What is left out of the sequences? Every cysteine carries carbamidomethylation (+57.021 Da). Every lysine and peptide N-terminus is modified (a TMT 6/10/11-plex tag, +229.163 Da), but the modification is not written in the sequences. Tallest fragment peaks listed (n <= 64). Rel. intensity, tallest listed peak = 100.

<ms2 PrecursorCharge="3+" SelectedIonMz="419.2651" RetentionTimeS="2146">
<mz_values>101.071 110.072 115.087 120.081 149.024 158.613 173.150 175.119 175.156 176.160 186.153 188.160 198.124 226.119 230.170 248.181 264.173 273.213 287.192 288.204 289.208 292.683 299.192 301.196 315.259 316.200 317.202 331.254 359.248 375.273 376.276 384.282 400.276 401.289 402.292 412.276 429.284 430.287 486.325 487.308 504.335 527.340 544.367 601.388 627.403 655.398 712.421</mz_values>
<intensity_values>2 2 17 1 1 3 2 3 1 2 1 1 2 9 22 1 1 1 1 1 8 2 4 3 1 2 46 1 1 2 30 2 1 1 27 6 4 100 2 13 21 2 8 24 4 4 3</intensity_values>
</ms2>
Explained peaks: 376.28: y1; 504.34: y2; 601.39: y3; 301.20: y3²⁺; 317.20: b1; 430.29: b2; 527.34: b3; 655.40: b4; 359.25: y1-NH3; 486.33: y2-H2O; 487.31: y2-NH3; 292.68: y3-NH3²⁺; 712.42: y4-NH3; 412.28: b2-H2O; 289.21: a1; 402.29: a2; 627.40: a4; 198.12: PQ-CO internal; 226.12: PQ internal; 101.07: Q immonium; 230.17: cleaved tag
Leading candidate: SLPQPQK
Posterior probability: 0.99
Modifications: only the fixed ones; Chemical formula: C51[13C]8H100N12[15N]2O15; Precursor mass error: +2.6 ppm; Matched intensity: 83%; Cleavages seen: 6 of 6; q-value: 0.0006; Neutral mass: 1254.773 Da; Order taken from the database: none

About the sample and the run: The sample analysed here came from Mus musculus. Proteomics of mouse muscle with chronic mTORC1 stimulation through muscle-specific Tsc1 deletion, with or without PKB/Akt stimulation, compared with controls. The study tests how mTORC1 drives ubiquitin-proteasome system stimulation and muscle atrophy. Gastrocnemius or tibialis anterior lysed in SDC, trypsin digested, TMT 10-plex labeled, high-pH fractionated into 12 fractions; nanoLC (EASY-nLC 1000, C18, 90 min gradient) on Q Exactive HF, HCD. The sample: material: skeletal muscle. The proteins were cleaved with trypsin. Instrument: Q Exactive HF.